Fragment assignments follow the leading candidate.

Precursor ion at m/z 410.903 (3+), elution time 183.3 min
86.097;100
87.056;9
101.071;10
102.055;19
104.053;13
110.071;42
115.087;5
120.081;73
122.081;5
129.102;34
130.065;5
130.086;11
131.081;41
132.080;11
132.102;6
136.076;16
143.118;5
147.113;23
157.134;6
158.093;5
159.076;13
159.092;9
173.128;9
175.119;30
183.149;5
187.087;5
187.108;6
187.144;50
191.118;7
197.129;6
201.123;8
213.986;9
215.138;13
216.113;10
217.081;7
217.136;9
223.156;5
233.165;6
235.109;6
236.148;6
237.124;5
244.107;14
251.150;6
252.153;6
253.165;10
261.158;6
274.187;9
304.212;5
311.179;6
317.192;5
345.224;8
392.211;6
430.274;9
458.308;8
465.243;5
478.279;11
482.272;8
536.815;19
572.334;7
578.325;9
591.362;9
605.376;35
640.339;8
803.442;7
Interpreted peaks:
- 175.119: y1
- 274.187: y2
- 478.279: y4
- 591.362: y5
- 803.442: y7
- 536.815: y9++
- 572.334: y10++
- 159.076: b2
- 640.339: b6
- 158.093: y1-NH3
- 131.081: a2
- 482.272: internal-LRPD
- 86.097: imm L/I
- 120.081: imm F
Possible identities:
  SALRPDLGFVR: 99%
Matched intensity: 39%
Cleavages seen: 7 of 10
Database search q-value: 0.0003
Termini: one end was not made by the enzyme
Residues whose order the peaks leave open: L3-R4, P5-D6, G8-F9

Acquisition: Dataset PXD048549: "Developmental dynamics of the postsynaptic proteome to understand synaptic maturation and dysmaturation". The study's record names Callithrix jacchus and Mus musculus. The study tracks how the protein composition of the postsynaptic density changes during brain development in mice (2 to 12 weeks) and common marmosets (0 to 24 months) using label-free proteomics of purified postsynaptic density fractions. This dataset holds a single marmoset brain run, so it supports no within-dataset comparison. Sample conditions: health: normal; time: adult; extract: postsynaptic density fraction. Cleavage enzyme: trypsin. Fragmentation was carried out by HCD, with Q Exactive HF-X as the instrument.